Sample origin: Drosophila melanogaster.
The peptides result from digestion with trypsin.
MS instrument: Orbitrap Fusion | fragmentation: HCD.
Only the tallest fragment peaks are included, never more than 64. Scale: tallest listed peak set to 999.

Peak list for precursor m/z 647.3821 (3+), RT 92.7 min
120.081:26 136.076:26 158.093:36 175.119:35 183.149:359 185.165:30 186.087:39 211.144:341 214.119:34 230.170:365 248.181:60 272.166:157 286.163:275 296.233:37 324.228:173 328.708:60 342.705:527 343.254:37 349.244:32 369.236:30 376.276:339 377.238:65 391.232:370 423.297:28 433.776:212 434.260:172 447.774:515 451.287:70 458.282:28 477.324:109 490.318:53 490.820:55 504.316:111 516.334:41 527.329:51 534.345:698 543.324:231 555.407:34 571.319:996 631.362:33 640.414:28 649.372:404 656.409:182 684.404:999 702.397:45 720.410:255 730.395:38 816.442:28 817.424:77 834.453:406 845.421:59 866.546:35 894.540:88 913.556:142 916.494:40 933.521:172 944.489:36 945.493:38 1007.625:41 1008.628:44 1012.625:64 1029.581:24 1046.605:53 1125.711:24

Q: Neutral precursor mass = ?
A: 1939.124 Da, the result of (m/z minus 1.00728) times 3.

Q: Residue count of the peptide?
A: It contains 14 residues.

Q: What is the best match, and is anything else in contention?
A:
  (tmt)-FGHLPLLVNADGTK(tmt) 99%

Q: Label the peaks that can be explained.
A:
ion	m/z
y(1)	376.276
y(2)	477.324
y(3)	534.345
y(4)	649.372
y(5)	720.410
y(6)	834.453
y(7)	933.521
y(8)	1046.605
b(1)	377.238
b(2)	434.260
b(3)	571.319
b(3)++	286.163
b(4)	684.404
b(4)++	342.705
b(5)++	391.232
b(6)	894.540
b(6)++	447.774
b(7)	1007.625
b(7)++	504.316
y(3)-H2O	516.334
y(4)-H2O	631.362
y(5)-H2O	702.397
y(6)-H2O	816.442
y(6)-NH3	817.424
y(7)-NH3	916.494
y(8)-NH3	1029.581
a(1)	349.244
a(3)	543.324
a(4)	656.409
a(6)	866.546
internal NA-CO	158.093
internal LP-CO	183.149
internal NA	186.087
internal LP	211.144
internal VN	214.119
internal LPL	324.228
internal PLLV	423.297
imm(F)	120.081
tag ion	230.170
b(7) 13C	1008.628